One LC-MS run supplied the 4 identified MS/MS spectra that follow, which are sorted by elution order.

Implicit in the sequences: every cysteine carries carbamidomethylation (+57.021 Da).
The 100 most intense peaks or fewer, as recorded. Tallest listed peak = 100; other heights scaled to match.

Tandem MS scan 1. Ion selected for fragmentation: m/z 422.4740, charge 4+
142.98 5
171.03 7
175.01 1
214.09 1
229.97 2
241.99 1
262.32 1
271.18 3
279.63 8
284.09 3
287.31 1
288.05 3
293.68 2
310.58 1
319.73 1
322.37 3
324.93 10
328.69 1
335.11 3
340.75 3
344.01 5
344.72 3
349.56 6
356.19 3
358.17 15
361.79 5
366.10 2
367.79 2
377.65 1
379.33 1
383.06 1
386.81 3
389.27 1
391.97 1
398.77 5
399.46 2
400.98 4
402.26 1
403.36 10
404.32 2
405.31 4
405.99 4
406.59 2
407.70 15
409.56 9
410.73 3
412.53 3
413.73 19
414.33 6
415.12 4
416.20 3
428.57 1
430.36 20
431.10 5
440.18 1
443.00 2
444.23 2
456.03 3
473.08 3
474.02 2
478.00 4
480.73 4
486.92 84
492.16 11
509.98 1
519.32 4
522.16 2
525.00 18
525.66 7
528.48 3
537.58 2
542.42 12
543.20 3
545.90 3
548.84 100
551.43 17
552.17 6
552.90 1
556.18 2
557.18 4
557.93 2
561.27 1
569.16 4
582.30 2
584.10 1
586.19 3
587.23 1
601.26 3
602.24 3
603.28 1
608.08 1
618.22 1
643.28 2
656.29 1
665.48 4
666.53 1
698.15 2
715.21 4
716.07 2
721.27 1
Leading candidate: NDKDIELSEHFLVK [0.99]
Modifications: none
Backbone bonds with an ion: 5 of 13
Fragment matches: 430.36 (y7(2+)); 486.92 (y8(2+)); 324.93 (y8(3+)); 551.43 (y9(2+)); 525.00 (y13(3+)); 358.17 (b3); 586.19 (b5); 542.42 (y9-H2O(2+)); 587.23 (b5 M+1)

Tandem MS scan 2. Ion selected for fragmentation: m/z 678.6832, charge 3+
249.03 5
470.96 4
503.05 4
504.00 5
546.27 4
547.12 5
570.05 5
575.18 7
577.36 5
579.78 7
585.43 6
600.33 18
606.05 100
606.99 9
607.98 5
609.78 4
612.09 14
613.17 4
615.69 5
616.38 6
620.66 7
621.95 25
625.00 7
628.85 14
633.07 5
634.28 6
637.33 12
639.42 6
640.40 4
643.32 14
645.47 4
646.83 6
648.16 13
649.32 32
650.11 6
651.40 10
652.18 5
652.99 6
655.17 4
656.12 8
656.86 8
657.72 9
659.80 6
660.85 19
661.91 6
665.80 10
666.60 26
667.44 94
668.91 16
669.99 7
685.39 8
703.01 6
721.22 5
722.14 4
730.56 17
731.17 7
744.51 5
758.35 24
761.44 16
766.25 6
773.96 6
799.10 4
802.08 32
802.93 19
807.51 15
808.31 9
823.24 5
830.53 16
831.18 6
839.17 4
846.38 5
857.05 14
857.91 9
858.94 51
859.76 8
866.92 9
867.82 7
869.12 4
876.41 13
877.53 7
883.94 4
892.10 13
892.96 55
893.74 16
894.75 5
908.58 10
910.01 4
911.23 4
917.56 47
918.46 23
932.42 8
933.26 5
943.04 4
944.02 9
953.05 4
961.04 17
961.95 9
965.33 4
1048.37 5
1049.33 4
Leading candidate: ISTEGDKANNQDLTSLLSK [0.99]
Modifications: none
Backbone bonds with an ion: 6 of 18
Fragment matches: 648.16 (y6); 761.44 (y7); 876.41 (y8); 866.92 (y16(2+)); 917.56 (y17(2+)); 612.09 (y17(3+)); 961.04 (y18(2+)); 637.33 (b12(2+)); 908.58 (y17-H2O(2+)); 892.10 (b17-H2O(2+)); 802.08 (y15(2+) or b8); 877.53 (y8 M+1)

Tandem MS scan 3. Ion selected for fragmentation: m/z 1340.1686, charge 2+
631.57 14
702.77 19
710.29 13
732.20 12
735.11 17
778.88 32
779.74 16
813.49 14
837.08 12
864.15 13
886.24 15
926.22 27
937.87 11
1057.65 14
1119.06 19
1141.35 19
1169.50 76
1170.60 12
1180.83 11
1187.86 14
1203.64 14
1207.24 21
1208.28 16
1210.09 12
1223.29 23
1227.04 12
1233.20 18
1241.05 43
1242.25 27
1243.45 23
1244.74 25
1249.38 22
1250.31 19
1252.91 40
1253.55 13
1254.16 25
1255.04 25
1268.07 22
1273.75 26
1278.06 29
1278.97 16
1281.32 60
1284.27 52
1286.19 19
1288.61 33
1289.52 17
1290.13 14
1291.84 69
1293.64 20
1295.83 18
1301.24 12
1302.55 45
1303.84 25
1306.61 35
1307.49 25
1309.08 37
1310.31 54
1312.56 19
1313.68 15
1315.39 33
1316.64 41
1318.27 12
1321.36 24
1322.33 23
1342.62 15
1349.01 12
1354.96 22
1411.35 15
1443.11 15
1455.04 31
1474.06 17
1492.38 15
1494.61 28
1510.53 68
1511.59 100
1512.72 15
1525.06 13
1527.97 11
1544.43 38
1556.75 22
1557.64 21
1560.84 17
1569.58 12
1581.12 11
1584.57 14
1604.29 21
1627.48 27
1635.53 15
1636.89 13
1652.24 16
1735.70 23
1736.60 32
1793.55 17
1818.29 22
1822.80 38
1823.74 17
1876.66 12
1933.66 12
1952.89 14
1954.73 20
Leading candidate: [+42.0106]-TEKEVVESPQPPFPGETPQSGLQR [0.90]
Modifications: acetylation on the N-terminus
Backbone bonds with an ion: 4 of 23
Fragment matches: 1316.64 (y12); 1510.53 (y14); 1735.70 (y16); 1822.80 (y17); 710.29 (b6-H2O); 1169.50 (y11 or b10); 1823.74 (y17 M+1)

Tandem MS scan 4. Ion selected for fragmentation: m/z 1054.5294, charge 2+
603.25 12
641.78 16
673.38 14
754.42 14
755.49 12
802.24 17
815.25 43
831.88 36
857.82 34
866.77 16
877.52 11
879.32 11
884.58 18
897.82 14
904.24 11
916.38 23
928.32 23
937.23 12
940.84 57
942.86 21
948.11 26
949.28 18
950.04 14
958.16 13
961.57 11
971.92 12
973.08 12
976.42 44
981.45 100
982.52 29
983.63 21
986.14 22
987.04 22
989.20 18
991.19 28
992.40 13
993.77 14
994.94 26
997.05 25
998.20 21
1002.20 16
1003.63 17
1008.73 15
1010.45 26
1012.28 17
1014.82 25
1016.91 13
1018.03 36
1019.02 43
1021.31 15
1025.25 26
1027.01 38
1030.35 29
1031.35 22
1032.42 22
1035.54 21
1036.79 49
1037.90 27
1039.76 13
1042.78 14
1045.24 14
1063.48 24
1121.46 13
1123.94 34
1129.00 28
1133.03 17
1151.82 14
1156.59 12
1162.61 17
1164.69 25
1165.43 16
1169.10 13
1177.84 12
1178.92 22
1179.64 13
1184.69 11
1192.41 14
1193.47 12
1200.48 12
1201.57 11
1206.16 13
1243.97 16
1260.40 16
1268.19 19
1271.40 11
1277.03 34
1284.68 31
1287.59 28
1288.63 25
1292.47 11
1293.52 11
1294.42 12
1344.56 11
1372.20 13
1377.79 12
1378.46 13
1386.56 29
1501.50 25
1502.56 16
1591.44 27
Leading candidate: FQAFLDVSHFTPDEVTVR [0.99]
Modifications: none
Backbone bonds with an ion: 9 of 17
Fragment matches: 603.25 (y5); 815.25 (y7); 916.38 (y8); 1063.48 (y9); 1200.48 (y10); 1287.59 (y11); 1386.56 (y12); 1501.50 (y13); 981.45 (y17(2+)); 1192.41 (b10); 1293.52 (b11); 1193.47 (b10 M+1); 1201.57 (y10 M+1); 1288.63 (y11 M+1); 1502.56 (y13 M+1)

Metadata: The peptides come from proteins digested with trypsin. The method of fragmentation was CID. Fragments were measured at unit resolution, so match them within 0.5 m/z.